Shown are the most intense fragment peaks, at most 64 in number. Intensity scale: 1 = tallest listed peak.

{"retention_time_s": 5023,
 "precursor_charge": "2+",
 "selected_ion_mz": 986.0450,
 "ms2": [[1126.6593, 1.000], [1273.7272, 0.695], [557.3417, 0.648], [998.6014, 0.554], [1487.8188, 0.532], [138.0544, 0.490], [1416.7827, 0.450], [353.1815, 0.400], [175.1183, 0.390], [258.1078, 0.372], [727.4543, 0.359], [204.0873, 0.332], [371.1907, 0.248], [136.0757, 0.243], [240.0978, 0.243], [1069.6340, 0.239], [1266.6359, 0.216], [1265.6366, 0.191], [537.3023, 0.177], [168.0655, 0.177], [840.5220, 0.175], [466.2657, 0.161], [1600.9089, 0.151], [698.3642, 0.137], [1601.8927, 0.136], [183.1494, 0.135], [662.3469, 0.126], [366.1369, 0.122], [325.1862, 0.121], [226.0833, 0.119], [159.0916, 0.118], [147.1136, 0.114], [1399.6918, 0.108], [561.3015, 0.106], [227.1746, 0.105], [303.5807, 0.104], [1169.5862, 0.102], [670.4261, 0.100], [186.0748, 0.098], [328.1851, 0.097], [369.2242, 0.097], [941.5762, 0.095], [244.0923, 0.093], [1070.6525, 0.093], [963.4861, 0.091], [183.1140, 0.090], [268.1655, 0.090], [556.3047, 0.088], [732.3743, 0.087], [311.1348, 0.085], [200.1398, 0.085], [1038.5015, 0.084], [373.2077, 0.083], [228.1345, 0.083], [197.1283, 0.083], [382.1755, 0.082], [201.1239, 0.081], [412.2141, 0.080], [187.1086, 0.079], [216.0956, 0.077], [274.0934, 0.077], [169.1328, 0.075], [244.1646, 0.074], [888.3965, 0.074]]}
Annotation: {"175.1183": "y1", "557.3417": "y5", "670.4261": "y6", "727.4543": "y7", "840.5220": "y8", "941.5762": "y9", "998.6014": "y10", "1069.6340": "y11", "1126.6593": "y12", "1273.7272": "y13", "1416.7827": "y14", "1487.8188": "y15", "1600.9089": "y16", "258.1078": "b2", "371.1907": "b3", "698.3642": "b6", "240.0978": "b2-H2O", "353.1815": "b3-H2O", "466.2657": "b4-H2O", "537.3023": "b5-H2O", "227.1746": "LL internal", "268.1655": "GLP internal", "328.1851": "LAE[Methyl] internal"}
Peptide call: EQLLAE[Methyl]FGAGTLGLPALTR
ID confidence: probable
Alternatives: -
Formula: C89H147N23O27 | Intensity explained: 60% | Bonds covered: 14 of 18 | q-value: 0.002 | Protein match: Epiplakin 1 (EPPK1, A0A3Q1LMV9) | Stretches of unproven order: E1-Q2, P15-T18

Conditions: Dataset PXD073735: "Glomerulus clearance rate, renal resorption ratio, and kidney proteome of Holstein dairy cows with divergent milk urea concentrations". Sample: Bos taurus. The proteins were cleaved with trypsin. Spectrometer: Q Exactive HF.